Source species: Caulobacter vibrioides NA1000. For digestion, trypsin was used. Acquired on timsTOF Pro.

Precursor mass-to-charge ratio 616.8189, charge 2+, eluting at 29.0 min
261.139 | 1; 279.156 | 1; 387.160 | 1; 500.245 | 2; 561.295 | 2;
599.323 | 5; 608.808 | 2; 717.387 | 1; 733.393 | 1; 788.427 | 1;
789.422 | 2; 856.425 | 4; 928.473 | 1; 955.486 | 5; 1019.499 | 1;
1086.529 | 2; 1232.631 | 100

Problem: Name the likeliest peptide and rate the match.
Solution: RDDLVEQVMK
Conf.: very strong

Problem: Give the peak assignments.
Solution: b3 = 387.160, b4 = 500.245, b5 = 599.323, y6 = 733.393, b7 = 856.425, b8 = 955.486, b9 = 1086.529, precursor = 1232.631

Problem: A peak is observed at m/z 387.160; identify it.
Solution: m/z 387.160 = b3; the first 3 residues (RDD), charge 1+.

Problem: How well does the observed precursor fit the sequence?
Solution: The expected m/z is 616.8188, making the error +0.1 ppm.

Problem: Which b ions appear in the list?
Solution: b3, b4, b5, b7, b8 and b9.

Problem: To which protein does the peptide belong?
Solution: Quinone oxidoreductase (CCNA_01640, A0A0H3C737), residues 191 to 200.